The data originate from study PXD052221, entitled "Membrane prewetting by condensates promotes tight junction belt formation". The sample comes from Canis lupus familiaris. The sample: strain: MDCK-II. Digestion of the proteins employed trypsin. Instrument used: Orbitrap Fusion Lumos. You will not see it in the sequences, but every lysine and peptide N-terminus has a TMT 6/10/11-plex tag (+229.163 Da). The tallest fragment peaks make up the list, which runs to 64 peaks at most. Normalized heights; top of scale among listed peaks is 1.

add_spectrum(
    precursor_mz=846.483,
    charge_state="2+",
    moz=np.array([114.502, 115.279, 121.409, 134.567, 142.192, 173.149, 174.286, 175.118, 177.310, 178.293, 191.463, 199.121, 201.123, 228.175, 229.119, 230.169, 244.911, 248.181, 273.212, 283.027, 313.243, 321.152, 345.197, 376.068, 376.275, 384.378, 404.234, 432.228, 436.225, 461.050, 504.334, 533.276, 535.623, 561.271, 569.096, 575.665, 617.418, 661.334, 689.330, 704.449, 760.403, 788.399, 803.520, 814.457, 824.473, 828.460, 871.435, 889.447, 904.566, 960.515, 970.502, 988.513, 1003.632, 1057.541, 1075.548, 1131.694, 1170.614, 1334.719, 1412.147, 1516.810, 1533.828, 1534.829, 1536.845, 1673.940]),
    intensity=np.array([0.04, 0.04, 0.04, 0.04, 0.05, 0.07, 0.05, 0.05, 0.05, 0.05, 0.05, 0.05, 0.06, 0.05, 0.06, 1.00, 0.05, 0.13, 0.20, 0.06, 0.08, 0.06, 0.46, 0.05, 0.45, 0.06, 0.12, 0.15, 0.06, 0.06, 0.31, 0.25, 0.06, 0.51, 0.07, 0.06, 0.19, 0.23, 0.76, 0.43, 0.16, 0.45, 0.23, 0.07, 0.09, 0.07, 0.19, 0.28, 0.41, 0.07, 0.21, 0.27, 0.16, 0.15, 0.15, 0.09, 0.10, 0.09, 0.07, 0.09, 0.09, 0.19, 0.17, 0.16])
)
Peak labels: 376.275 [y1 +K] | 504.334 [y2 +Q] | 617.418 [y3 +L] | 704.449 [y4 +S] | 803.520 [y5 +V] | 904.566 [y6 +T] | 1003.632 [y7 +V] | 1131.694 [y8 +Q] | 345.197 [b1 +D] | 432.228 [b2 +S] | 561.271 [b3 +E] | 689.330 [b4 +Q] | 788.399 [b5 +V] | 889.447 [b6 +T] | 988.513 [b7 +V] | 1075.548 [b8 +S] | 871.435 [b6-H2O] | 970.502 [b7-H2O] | 1057.541 [b8-H2O] | 1170.614 [b9-H2O] | 404.234 [a2] | 533.276 [a3] | 661.334 [a4] | 760.403 [a5] | 960.515 [a7] | 201.123 [VT internal] | 230.169 [cleaved tag]
Candidates: {"DSEQVTVSLQK": 0.99}
Modifications: only the fixed ones
Theoretical neutral mass: 1690.9507 Da
Backbone bonds with an ion: 10 of 10
Source protein: ATP-dependent DNA helicase (RECQL, A0A8C0TTS5)
Residues: 326-336
Species: Canis lupus